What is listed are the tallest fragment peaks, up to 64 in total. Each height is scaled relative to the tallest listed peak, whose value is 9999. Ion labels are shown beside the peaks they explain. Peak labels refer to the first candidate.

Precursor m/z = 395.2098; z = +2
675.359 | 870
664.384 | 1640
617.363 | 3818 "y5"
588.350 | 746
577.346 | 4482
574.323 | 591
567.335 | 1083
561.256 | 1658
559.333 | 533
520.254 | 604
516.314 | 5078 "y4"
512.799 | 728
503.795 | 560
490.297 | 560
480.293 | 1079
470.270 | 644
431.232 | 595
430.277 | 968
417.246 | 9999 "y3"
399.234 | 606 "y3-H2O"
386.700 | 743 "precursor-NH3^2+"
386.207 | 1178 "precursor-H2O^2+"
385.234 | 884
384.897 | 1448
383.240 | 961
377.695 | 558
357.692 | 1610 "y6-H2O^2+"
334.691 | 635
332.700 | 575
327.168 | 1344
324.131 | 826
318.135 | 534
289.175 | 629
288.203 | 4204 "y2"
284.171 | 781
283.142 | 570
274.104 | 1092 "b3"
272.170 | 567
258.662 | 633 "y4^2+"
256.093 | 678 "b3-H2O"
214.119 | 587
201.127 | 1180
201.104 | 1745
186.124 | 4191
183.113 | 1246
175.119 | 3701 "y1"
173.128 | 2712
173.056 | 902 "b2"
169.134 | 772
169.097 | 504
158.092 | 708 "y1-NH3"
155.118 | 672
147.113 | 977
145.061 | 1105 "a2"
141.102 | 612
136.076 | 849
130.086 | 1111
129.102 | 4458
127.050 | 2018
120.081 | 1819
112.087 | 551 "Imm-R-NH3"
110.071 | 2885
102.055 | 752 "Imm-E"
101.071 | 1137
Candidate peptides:
#1 GDTVEIR (confidence 0.99)
PTMs: none | Chemical formula: C32H56N10O13 | Monoisotopic mass: 788.4028 Da | Mass error: +2.8 ppm | Share of listed intensity explained: 40% | Bonds covered: 5 of 6 | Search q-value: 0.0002 | Taxon: Akkermansia muciniphila | Order not fixed by the main ion series: G1-D2
Likely also present: HADPVPHLAAR/3 at m/z 395.22, with b3 at 324.131, y4 at 430.277, b5 at 520.254, y5 at 567.335

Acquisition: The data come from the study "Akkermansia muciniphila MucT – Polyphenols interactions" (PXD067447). The sample under study is from Akkermansia muciniphila ATCC BAA-835. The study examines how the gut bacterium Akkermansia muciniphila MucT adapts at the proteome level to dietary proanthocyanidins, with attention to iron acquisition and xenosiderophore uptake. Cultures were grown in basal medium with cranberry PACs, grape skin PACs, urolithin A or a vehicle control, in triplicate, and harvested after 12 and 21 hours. Sample conditions: strain: MucT (ATCC BAA-835); material: cells; medium: basal medium; treatment: vehicle control; time: 21 h. The peptides come from proteins digested with trypsin. Setup: Orbitrap Exploris 480, HCD.